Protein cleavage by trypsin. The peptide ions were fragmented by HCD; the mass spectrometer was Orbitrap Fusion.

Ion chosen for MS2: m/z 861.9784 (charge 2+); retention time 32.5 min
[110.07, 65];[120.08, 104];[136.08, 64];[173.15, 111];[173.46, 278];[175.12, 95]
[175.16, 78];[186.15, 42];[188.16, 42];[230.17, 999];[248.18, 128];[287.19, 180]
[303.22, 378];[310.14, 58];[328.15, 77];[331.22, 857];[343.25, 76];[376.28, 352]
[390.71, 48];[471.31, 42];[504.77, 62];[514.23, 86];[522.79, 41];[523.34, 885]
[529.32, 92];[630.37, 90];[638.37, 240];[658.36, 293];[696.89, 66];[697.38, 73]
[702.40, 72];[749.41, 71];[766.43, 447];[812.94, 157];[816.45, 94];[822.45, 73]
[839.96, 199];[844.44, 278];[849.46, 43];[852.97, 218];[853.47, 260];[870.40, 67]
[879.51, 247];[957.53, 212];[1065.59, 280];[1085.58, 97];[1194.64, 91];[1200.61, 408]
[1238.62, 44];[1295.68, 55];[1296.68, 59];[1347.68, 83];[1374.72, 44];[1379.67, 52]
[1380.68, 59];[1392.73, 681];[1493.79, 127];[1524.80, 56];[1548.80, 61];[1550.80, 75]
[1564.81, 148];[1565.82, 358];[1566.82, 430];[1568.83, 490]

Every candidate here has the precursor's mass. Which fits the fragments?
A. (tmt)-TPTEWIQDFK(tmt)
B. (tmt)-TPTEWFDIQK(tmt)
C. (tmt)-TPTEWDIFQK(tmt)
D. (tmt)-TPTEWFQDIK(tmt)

The answer is A.

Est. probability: 99%
Identified fragments: 230.17 -> cleaved tag, 523.34 -> y2, 331.22 -> b1, 1392.73 -> y9, 766.43 -> y4, 1200.61 -> b8, 303.22 -> a1, 376.28 -> y1, 658.36 -> b4, 1065.59 -> y6, 844.44 -> b5, 853.47 -> precursor-NH3²⁺, 879.51 -> y5, 638.37 -> y3, 852.97 -> precursor-H2O²⁺, 957.53 -> b6, 120.08 -> immonium F, 1085.58 -> b7, 816.45 -> a5, 529.32 -> b3, 1194.64 -> y7, 630.37 -> a4, 514.23 -> internal-PTEW, 1347.68 -> b9, 328.15 -> internal-PTE, 749.41 -> y4-NH3, 1296.68 -> y8 M+1, 310.14 -> internal-PTE-H2O, 1295.68 -> y8, 1374.72 -> y9-H2O